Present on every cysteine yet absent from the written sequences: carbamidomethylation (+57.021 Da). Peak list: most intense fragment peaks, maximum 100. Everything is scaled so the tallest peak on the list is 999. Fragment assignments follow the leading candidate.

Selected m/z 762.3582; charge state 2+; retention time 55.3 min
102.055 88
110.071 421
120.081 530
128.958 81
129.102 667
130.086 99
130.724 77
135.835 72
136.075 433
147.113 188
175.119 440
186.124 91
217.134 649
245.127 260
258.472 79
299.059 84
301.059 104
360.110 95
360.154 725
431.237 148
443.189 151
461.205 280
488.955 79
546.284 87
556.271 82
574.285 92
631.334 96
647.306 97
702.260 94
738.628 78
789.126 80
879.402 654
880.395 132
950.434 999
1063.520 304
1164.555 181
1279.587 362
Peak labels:
* 175.119 = y1+
* 431.237 = y3+
* 647.306 = y5+
* 879.402 = y7+
* 950.434 = y8+
* 1063.520 = y9+
* 1164.555 = y10+
* 1279.587 = y11+
* 245.127 = b2+
* 360.154 = b3+
* 461.205 = b4+
* 574.285 = b5+
* 443.189 = b4-H2O+
* 556.271 = b5-H2O+
* 217.134 = a2+
* 120.081 = F immonium
Assignment: PFDTLATMTDQQR - fairly confident, 90%
Modifications: none; Mass error: -4.4 ppm; Bond coverage: 8 of 12; Source protein: Zinc finger RNA-binding protein (ZFR, Q96KR1); Taxon: Homo sapiens; Measured neutral mass: 1522.702 Da; Order not shown by the fragments: P1-F2, T7-M8, T9-D10

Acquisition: The sample was prepared from Homo sapiens. The sample: material: liver tissue; method: LC-MS/MS, Q Exactive HF. MS2 fragmentation method: HCD.